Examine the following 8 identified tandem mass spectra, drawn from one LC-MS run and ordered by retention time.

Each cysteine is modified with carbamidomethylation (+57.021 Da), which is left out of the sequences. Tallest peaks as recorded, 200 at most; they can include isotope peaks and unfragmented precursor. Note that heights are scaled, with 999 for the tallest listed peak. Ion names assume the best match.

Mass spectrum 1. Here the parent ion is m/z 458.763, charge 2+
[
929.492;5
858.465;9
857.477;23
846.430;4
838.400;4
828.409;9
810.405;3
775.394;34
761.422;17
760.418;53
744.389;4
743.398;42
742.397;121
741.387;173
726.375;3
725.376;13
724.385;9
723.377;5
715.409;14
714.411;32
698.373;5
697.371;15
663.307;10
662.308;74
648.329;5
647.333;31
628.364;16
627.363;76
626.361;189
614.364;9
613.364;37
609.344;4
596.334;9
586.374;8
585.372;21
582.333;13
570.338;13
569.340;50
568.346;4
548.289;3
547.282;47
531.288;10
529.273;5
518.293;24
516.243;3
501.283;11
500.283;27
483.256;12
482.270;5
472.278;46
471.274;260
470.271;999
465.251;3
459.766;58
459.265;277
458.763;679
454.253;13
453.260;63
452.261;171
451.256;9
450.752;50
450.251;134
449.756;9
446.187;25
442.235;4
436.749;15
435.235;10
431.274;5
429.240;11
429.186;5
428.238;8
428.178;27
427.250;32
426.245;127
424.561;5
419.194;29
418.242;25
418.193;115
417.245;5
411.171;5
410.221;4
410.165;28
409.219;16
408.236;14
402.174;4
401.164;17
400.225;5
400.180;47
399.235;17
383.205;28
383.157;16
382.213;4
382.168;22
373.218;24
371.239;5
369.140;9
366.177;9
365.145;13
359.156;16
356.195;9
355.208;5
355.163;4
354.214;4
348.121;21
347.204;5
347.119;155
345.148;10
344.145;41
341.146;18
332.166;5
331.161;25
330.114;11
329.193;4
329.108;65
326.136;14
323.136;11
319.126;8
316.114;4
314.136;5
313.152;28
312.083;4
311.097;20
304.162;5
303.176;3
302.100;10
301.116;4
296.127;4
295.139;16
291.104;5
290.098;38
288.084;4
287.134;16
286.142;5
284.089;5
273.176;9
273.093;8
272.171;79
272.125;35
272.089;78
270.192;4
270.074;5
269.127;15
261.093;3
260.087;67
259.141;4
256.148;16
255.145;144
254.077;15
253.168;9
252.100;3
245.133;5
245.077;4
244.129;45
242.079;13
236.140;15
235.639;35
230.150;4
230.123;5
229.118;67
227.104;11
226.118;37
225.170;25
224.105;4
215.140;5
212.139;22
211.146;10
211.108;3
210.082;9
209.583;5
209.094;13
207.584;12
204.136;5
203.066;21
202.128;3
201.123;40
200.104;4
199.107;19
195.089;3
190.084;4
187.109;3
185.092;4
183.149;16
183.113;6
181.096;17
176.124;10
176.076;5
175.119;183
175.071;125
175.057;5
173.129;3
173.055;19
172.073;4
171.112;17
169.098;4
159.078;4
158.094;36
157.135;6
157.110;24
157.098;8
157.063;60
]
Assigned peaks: 175.119 y1; 304.162 y2; 417.245 y3; 518.293 y4; 647.333 y5; 760.418 y6; 270.192 b2; 399.235 b3; 500.283 b4; 613.364 b5; 158.094 y1-NH3; 287.134 y2-NH3; 253.168 b2-NH3; 382.213 b3-NH3; 482.270 b4-H2O; 483.256 b4-NH3; 596.334 b5-NH3; 725.376 b6-NH3; 371.239 a3; 585.372 a5; 449.756 precursor-H2O++; 450.251 precursor-NH3++; 458.763 precursor++; 176.124 y1 isotope; 450.752 precursor-NH3++ isotope; 451.256 precursor-NH3++ 2nd isotope; 459.265 precursor++ isotope; 459.766 precursor++ 2nd isotope; 501.283 b4 isotope; 586.374 a5 isotope; 614.364 b5 isotope; 726.375 b6-NH3 isotope; 761.422 y6 isotope
Leading candidate: RLETLER [90%]
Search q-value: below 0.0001
Likely interfering peptide: SSDGVPTPR, charge 2, m/z 458.23; its peaks: 175.071 b2; 272.171 y2; 290.098 b3; 347.119 b4; 373.218 y3; 446.187 b5; 470.271 y4; 569.340 y5; 626.361 y6; 741.387 y7

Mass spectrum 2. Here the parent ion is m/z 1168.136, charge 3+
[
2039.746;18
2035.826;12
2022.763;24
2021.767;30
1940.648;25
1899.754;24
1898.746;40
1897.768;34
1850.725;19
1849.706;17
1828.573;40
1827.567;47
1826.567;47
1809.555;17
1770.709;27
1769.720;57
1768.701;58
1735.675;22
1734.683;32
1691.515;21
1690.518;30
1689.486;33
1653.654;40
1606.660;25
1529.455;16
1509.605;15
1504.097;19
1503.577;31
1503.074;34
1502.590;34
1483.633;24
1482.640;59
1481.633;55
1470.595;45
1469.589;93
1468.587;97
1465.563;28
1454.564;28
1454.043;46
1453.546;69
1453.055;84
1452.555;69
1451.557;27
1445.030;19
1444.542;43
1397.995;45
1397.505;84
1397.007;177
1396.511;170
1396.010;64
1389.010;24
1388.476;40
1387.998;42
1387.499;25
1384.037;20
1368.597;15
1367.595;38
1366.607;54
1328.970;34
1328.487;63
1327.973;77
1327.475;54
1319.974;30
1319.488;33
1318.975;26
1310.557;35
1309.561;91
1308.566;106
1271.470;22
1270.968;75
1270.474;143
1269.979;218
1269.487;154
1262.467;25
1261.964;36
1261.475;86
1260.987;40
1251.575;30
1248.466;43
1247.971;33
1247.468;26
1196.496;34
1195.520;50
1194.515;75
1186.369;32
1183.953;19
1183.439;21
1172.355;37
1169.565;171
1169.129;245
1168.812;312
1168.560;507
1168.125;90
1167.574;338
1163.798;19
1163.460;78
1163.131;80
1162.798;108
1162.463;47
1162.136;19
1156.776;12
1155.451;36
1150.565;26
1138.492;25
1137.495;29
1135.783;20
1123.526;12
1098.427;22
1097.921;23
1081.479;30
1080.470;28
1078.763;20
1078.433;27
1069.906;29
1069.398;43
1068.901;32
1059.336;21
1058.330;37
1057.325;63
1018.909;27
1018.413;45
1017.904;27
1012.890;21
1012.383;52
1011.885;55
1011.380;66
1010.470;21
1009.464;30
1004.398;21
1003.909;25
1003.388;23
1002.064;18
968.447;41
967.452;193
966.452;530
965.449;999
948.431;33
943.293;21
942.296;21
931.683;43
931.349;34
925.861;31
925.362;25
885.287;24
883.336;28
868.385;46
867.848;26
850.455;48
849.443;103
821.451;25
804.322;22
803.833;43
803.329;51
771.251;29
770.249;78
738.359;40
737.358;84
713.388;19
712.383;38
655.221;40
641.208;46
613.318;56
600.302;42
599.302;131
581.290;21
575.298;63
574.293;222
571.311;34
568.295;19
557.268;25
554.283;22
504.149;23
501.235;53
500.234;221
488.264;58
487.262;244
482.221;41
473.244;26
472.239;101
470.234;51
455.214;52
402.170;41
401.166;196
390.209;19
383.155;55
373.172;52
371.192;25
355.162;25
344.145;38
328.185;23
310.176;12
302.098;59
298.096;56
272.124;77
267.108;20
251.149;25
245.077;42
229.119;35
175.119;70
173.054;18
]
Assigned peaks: 175.119 y1; 390.209 y3; 487.262 y4; 574.293 y5; 737.358 y6; 965.449 y8; 1080.470 y9; 1137.495 y10; 1194.515 y11; 1308.566 y12; 1468.587 y13; 803.329 y14++; 1734.683 y15; 867.848 y15++; 1849.706 y16; 925.362 y16++; 2021.767 y18; 1011.380 y18++; 1068.901 y19++; 1247.468 y22++; 1327.475 y23++; 1396.010 y24++; 1452.555 y25++; 272.124 b3; 401.166 b4; 500.234 b5; 599.302 b6; 712.383 b7; 849.443 b8; 1009.464 b9; 1123.526 b10; 1251.575 b11; 1366.607 b12; 1481.633 b13; 1768.701 b16; 1017.904 b18++; 1097.921 b19++; 1269.487 b23++; 470.234 y4-NH3; 557.268 y5-NH3; 948.431 y8-NH3; 1451.557 y13-NH3; 1318.975 y23-NH3++; 1387.499 y24-NH3++; 383.155 b4-H2O; 482.221 b5-H2O; 581.290 b6-H2O; 373.172 a4; 472.239 a5; 571.311 a6; 821.451 a8; 1162.136 precursor-H2O+++; 1162.463 precursor-NH3+++; 173.054 int GD; 229.119 int EV; 245.077 int DE; 251.149 int IH; 267.108 int EH; 298.096 int HC; 302.098 int GDE; 310.176 int EVV-H2O; 328.185 int EVV; 344.145 int DEV; 402.170 b4 isotope; 473.244 a5 isotope; 488.264 y4 isotope; 501.235 b5 isotope; 575.298 y5 isotope; 600.302 b6 isotope; 713.388 b7 isotope; 738.359 y6 isotope; 803.833 y14++ isotope; 925.861 y16++ isotope; 966.452 y8 isotope; 967.452 y8 2nd isotope; 1010.470 b9 isotope; 1011.885 y18++ isotope; 1012.383 y18++ 2nd isotope; 1012.890 y18++ 3rd isotope; 1018.413 b18++ isotope; 1018.909 b18++ 2nd isotope; 1069.398 y19++ isotope; 1069.906 y19++ 2nd isotope; 1081.479 y9 isotope; 1098.427 b19++ isotope; 1138.492 y10 isotope; 1162.798 precursor-NH3+++ isotope; 1163.131 precursor-NH3+++ 2nd isotope; 1163.460 precursor-NH3+++ 3rd isotope; 1195.520 y11 isotope; 1247.971 y22++ isotope; 1248.466 y22++ 2nd isotope; 1269.979 b23++ isotope; 1270.474 b23++ 2nd isotope; 1270.968 b23++ 3rd isotope; 1309.561 y12 isotope; 1310.557 y12 2nd isotope; 1319.488 y23-NH3++ isotope; 1327.973 y23++ isotope; 1387.998 y24-NH3++ isotope; 1396.511 y24++ isotope; 1397.007 y24++ 2nd isotope; 1397.505 y24++ 3rd isotope; 1453.055 y25++ isotope; 1453.546 y25++ 2nd isotope; 1454.043 y25++ 3rd isotope; 1469.589 y13 isotope; 1470.595 y13 2nd isotope; 1482.640 b13 isotope; 1483.633 b13 2nd isotope; 1735.675 y15 isotope; 2022.763 y18 isotope
Leading candidate: VGDEVVIHCNQDDGDDEHCNGGDPMYSPSQR [99%]
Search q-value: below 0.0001

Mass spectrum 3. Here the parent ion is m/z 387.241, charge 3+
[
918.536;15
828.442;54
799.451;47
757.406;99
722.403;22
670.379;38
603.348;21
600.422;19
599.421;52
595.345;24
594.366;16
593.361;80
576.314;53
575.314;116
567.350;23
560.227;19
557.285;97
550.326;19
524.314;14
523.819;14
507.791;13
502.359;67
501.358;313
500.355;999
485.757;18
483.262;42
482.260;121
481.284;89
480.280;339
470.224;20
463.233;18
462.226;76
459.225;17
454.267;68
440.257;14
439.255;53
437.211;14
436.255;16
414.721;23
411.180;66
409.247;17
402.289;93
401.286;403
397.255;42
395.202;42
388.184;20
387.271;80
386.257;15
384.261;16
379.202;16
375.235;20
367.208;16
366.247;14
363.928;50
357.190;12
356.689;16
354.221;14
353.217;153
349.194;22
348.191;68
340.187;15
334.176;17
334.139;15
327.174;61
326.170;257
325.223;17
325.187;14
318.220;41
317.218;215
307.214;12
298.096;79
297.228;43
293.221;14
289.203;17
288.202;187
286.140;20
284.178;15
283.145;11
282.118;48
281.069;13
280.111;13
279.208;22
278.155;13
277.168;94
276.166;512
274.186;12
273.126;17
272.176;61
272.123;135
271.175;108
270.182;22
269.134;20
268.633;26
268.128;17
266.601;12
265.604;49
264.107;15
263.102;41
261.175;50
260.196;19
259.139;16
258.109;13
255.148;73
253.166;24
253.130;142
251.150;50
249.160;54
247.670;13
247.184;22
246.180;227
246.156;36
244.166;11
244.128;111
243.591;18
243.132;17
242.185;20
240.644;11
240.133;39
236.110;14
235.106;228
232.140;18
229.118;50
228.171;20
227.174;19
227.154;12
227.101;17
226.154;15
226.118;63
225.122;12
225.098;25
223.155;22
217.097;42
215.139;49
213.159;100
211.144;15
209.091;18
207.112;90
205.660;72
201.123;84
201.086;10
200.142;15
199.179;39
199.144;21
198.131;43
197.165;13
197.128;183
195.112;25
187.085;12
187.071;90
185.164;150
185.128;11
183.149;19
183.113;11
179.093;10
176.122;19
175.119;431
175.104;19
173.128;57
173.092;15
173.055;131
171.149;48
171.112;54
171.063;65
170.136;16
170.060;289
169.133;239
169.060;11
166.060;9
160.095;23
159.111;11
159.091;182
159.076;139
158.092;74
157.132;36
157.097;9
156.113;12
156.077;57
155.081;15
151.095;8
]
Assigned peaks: 246.180 y2; 317.218 y3; 159.111 y3++; 480.280 y4; 240.644 y4++; 593.361 y5; 722.403 y6; 918.536 y8; 523.819 y9++; 242.185 b2; 567.350 b5; 284.178 b5++; 228.171 y2-H2O; 211.144 b4-NH3++; 550.326 b5-NH3; 247.184 y2 isotope; 318.220 y3 isotope; 481.284 y4 isotope; 594.366 y5 isotope
Leading candidate: IKPVEIYAVK [90%]
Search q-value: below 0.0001

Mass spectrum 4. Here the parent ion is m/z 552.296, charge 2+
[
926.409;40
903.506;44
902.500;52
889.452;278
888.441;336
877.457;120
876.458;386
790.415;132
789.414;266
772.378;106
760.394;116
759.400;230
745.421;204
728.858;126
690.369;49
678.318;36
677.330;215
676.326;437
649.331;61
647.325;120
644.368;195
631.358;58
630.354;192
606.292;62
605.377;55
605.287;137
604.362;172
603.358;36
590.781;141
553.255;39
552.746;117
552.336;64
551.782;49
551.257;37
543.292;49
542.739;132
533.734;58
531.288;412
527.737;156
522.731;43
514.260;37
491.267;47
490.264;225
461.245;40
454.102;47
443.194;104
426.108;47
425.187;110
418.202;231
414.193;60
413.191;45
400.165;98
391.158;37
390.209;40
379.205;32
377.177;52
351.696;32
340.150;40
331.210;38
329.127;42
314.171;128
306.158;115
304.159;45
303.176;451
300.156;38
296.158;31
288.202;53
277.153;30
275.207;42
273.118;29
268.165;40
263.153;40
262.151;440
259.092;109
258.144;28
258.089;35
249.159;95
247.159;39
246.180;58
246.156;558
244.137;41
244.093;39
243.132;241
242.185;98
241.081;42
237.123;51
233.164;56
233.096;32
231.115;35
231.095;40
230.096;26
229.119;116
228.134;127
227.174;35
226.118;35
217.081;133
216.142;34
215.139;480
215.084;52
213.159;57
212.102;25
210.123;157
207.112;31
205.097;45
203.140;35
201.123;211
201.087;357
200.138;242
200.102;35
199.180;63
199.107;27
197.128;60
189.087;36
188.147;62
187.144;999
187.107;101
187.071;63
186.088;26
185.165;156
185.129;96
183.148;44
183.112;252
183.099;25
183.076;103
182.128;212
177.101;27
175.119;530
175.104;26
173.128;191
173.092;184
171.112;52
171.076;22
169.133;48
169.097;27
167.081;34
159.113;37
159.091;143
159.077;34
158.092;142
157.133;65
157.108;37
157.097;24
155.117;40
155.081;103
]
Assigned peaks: 175.119 y1; 246.156 y2; 418.202 y4; 531.288 y5; 644.368 y6; 745.421 y7; 876.458 y8; 228.134 b2; 157.108 y1-H2O; 158.092 y1-NH3; 514.260 y5-NH3; 210.123 b2-H2O; 443.194 b4-NH3; 200.138 a2; 543.292 precursor-H2O++; 244.093 int GDA; 247.159 y2 isotope; 877.457 y8 isotope
Leading candidate: QVMTLLGDAR [99%]
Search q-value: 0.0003
Likely interfering peptide: EALLADIDSR, charge 2, m/z 551.79; its peaks: 201.087 b2; 262.151 y2; 314.171 b3; 377.177 y3; 490.264 y4; 605.287 y5; 676.326 y6; 789.414 y7

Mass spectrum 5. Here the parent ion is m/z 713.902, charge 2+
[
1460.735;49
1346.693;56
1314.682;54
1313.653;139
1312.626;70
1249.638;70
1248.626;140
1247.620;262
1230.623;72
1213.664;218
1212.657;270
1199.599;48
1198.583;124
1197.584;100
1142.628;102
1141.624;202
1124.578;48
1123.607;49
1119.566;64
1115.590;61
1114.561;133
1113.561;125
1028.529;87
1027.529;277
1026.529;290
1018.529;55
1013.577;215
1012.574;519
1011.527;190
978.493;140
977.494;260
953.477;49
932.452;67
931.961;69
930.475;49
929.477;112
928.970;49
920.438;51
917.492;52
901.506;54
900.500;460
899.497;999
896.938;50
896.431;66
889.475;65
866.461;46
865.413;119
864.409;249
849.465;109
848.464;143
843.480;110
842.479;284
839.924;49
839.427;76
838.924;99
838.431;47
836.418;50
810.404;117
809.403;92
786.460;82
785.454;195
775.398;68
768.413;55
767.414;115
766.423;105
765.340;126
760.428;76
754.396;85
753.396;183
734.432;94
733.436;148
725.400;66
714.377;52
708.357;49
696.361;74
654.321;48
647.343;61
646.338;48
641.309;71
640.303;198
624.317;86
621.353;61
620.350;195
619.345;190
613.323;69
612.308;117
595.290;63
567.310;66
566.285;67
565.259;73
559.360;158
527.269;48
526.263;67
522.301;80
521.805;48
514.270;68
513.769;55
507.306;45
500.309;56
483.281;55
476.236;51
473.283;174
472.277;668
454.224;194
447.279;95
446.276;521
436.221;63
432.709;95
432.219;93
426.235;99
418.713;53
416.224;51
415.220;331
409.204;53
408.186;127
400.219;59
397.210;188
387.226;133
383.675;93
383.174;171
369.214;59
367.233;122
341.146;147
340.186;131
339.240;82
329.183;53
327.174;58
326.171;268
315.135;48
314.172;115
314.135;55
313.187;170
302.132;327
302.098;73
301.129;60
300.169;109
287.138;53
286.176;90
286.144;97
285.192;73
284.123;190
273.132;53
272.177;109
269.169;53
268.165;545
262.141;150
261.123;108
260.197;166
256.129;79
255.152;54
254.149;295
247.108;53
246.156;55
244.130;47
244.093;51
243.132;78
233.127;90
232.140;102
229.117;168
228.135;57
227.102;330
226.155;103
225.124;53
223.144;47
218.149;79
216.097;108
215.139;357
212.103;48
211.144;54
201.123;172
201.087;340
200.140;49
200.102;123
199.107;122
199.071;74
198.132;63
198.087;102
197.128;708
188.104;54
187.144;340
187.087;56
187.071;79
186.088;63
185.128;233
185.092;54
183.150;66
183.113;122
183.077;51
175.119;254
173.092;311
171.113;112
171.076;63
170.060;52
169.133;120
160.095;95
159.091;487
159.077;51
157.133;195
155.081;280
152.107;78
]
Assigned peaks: 260.197 y2; 446.276 y3; 559.360 y4; 785.454 y6; 842.479 y7; 899.497 y8; 1012.574 y9; 1141.624 y10; 1212.657 y11; 215.139 b2; 286.176 b3; 415.220 b4; 1123.607 y10-H2O; 197.128 b2-H2O; 268.165 b3-H2O; 397.210 b4-H2O; 567.310 b6-H2O; 187.144 a2; 387.226 a4; 212.103 int GGP; 228.135 int LGG; 284.123 int GPE; 302.132 int TAE; 314.172 int AEL; 340.186 int PEI; 341.146 int GGPE; 526.263 int PEIW; 159.091 immonium W; 160.095 immonium W isotope; 198.132 b2-H2O isotope; 269.169 b3-H2O isotope; 416.224 b4 isotope; 447.279 y3 isotope; 527.269 int PEIW isotope; 786.460 y6 isotope; 843.480 y7 isotope; 900.500 y8 isotope; 901.506 y8 2nd isotope; 1013.577 y9 isotope; 1142.628 y10 isotope; 1213.664 y11 isotope
Leading candidate: LTAELGGPEIWIK [99%]
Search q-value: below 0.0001
Likely interfering peptide: HGHVNYGVIPGVIYTTPEVANVGATEESLKAEGR, charge 5, m/z 713.77; its peaks: 175.119 y1; 232.140 y2; 432.219 y4; 760.428 y7; 765.340 b7; 864.409 b8; 889.475 y8; 977.494 b9; 1119.566 y10; 1247.620 y12; 1346.693 y13; 1460.735 y14

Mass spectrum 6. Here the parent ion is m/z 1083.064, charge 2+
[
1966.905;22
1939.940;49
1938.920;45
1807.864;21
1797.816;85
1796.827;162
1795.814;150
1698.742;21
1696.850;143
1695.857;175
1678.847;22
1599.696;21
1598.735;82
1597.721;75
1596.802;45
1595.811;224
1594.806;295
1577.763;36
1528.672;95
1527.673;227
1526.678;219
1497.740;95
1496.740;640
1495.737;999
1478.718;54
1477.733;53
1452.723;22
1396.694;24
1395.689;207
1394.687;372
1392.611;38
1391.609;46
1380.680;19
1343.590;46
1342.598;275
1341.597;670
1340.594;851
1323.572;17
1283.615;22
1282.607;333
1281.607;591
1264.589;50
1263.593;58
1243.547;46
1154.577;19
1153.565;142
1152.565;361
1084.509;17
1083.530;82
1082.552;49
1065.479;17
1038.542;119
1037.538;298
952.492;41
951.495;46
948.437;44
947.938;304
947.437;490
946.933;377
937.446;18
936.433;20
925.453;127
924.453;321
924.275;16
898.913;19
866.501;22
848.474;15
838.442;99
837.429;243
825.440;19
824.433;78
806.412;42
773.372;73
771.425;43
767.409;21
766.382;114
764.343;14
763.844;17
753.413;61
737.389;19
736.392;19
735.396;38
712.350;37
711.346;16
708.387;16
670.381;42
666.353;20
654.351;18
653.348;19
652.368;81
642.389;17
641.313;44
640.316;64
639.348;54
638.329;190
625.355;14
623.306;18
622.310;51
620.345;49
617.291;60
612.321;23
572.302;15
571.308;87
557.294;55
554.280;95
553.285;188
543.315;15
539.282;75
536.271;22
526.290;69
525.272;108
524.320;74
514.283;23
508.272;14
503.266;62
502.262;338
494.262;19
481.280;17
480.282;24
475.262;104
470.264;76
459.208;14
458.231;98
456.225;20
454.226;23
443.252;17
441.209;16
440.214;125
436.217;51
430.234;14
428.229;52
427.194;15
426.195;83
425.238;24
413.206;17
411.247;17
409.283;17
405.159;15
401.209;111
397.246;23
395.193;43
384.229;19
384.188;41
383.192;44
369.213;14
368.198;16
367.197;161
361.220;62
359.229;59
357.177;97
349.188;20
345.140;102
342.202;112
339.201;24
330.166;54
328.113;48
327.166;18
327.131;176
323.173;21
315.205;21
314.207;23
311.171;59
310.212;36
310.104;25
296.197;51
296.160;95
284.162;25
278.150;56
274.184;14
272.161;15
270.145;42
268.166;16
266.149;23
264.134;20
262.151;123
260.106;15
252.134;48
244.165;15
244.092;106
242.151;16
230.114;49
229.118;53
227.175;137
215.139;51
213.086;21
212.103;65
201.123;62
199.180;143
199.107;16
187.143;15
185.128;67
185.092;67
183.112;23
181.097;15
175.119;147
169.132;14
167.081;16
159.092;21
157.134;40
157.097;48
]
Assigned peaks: 175.119 y1; 262.151 y2; 361.220 y3; 475.262 y4; 638.329 y5; 766.382 y6; 924.453 y8; 1037.538 y9; 1152.565 y10; 1281.607 y11; 1394.687 y12; 1495.737 y13; 1594.806 y14; 1695.857 y15; 227.175 b2; 342.202 b3; 470.264 b4; 571.308 b5; 670.381 b6; 771.425 b7; 458.231 y4-NH3; 1263.593 y11-H2O; 1477.733 y13-H2O; 1478.718 y13-NH3; 554.280 b5-NH3; 652.368 b6-H2O; 653.348 b6-NH3; 753.413 b7-H2O; 866.501 b8-H2O; 199.180 a2; 314.207 a3; 543.315 a5; 183.112 int TV-H2O; 187.143 int TL-CO; 201.123 int TV; 212.103 int QT-H2O; 215.139 int TL; 229.118 int LD; 230.114 int QT; 244.092 int DQ; 327.131 int DQT-H2O; 345.140 int DQT; 357.177 int LDQ; 443.252 int VTLE; 459.208 int TLED; 925.453 y8 isotope; 1038.542 y9 isotope; 1153.565 y10 isotope; 1154.577 y10 2nd isotope; 1264.589 y11-H2O isotope; 1282.607 y11 isotope; 1283.615 y11 2nd isotope; 1395.689 y12 isotope; 1396.694 y12 2nd isotope; 1496.740 y13 isotope; 1497.740 y13 2nd isotope; 1595.811 y14 isotope; 1596.802 y14 2nd isotope; 1696.850 y15 isotope
Leading candidate: LLDQTVTLEDLSAQYNVSR [90%]
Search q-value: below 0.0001
Likely interfering peptide: IASPPTAWPCFYGVDTPER, charge 2, m/z 1082.52; its peaks: 185.128 b2; 272.161 b3; 369.213 b4; 502.262 y4; 617.291 y5; 824.433 b8; 1243.547 y10; 1340.594 y11; 1526.678 y12; 1795.814 y15

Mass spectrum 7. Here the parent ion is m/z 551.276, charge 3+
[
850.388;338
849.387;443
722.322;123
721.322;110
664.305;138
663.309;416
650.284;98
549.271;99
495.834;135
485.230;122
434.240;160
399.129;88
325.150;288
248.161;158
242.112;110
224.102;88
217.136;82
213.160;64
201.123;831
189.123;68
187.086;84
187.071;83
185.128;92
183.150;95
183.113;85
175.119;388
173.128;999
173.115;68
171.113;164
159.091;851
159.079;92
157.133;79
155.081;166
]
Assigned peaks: 248.161 y2; 434.240 y3; 549.271 y4; 663.309 y5; 849.387 y6; 201.123 b2; 183.113 b2-H2O; 173.128 a2; 155.081 int PG; 213.160 int VL; 224.102 int PGS-H2O; 242.112 int PGS; 159.091 immonium W; 850.388 y6 isotope
Leading candidate: TVLPGSTFWNDWTK [90%]
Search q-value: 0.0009

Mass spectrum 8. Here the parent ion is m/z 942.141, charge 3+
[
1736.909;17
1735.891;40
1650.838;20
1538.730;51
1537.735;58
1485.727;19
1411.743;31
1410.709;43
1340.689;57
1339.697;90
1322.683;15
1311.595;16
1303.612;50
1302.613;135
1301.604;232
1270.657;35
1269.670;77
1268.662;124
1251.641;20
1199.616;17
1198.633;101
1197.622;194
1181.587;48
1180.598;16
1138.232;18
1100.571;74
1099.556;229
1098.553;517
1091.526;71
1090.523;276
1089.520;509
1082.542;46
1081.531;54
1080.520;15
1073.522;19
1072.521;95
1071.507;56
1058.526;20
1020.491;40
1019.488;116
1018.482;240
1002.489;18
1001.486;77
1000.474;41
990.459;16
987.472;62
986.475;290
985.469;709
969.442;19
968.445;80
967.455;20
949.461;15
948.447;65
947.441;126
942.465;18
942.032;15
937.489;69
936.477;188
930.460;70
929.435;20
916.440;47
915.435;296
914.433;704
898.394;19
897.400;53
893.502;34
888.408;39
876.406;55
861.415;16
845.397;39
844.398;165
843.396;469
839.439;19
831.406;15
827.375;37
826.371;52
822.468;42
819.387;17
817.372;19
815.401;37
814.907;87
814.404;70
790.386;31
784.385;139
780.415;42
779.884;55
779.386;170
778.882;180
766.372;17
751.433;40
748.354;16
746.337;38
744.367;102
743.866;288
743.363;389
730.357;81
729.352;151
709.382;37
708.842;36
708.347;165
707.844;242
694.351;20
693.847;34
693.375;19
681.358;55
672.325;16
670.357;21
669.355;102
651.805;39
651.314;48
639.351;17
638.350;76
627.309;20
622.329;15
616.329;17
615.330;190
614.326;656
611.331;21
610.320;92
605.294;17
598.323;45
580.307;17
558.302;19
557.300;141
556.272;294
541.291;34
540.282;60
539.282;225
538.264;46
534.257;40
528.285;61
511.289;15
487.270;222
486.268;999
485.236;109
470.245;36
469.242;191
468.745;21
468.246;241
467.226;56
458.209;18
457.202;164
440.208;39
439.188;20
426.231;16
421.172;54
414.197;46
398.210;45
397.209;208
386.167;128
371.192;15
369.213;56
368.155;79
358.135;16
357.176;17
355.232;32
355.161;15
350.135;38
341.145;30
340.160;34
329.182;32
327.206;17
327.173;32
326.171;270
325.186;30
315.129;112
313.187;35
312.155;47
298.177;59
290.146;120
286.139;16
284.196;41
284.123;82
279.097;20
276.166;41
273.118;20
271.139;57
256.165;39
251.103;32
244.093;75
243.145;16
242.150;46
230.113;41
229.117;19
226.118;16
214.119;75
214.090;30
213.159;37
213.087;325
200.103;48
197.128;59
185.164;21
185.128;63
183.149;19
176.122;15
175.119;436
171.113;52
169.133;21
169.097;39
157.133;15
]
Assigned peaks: 175.119 y1; 290.146 y2; 486.268 y4; 557.300 y5; 614.326 y6; 729.352 y7; 843.396 y8; 914.433 y9; 985.469 y10; 1098.553 y11; 1197.622 y12; 1268.662 y13; 1339.697 y14; 1735.891 y18; 200.103 b3; 271.139 b4; 386.167 b5; 457.202 b6; 556.272 b7; 669.355 b8; 784.385 b9; 947.441 b10; 1018.482 b11; 1089.520 b12; 1301.604 b14; 1485.727 b16; 273.118 y2-NH3; 469.242 y4-NH3; 826.371 y8-NH3; 897.400 y9-NH3; 967.455 y10-H2O; 968.445 y10-NH3; 1081.531 y11-NH3; 1180.598 y12-NH3; 1251.641 y13-NH3; 368.155 b5-H2O; 538.264 b7-H2O; 766.372 b9-H2O; 929.435 b10-H2O; 1000.474 b11-H2O; 1071.507 b12-H2O; 243.145 a4; 157.133 int LA-CO; 169.097 int AP; 169.133 int PV-CO; 171.113 int AV; 185.128 int LA; 185.164 int VL-CO; 197.128 int PV; 213.087 int PD; 213.159 int VL; 214.119 int AAA; 226.118 int GAP; 229.117 int LD; 242.150 int AAV; 244.093 int GAD; 251.103 int DY-CO; 256.165 int LAA; 279.097 int DY; 284.123 int APD; 284.196 int AVL; 286.139 int DAV; 312.155 int PVD; 313.187 int AAAV; 315.129 int AGAD; 325.186 int GAPV; 326.171 int PDL; 341.145 int DGAP; 350.135 int DYA; 355.161 int AAPD; 355.232 int AAVL; 357.176 int ADAV; 358.135 int ANDG; 371.192 int DLAA; 397.209 int APDL; 421.172 int DYAA; 468.246 int PDLAA; 539.282 int PDLAAA; 176.122 y1 isotope; 214.090 int PD isotope; 327.173 int PDL isotope; 398.210 int APDL isotope; 458.209 b6 isotope; 470.245 y4-NH3 isotope; 487.270 y4 isotope; 540.282 int PDLAAA isotope; 558.302 y5 isotope; 615.330 y6 isotope; 616.329 y6 2nd isotope; 670.357 b8 isotope; 730.357 y7 isotope; 827.375 y8-NH3 isotope; 844.398 y8 isotope; 845.397 y8 2nd isotope; 915.435 y9 isotope; 916.440 y9 2nd isotope; 948.447 b10 isotope; 969.442 y10-NH3 isotope; 986.475 y10 isotope; 987.472 y10 2nd isotope; 1019.488 b11 isotope; 1020.491 b11 2nd isotope; 1082.542 y11-NH3 isotope; 1090.523 b12 isotope; 1091.526 b12 2nd isotope; 1099.556 y11 isotope; 1198.633 y12 isotope; 1269.670 y13 isotope; 1302.613 b14 isotope; 1303.612 b14 2nd isotope; 1340.689 y14 isotope
Leading candidate: AAGADAVLDYAAPDLAAAVLAANDGAPVDR [99%]
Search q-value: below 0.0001

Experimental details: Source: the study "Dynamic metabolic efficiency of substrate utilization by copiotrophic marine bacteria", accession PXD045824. Species in the dataset: Alteromonas macleodii and Ruegeria pomeroyi DSS-3. Conditions of this sample: strain: DSS-3; material: cells; medium: acetate. Digestion was done with trypsin. Instrument | Orbitrap Fusion.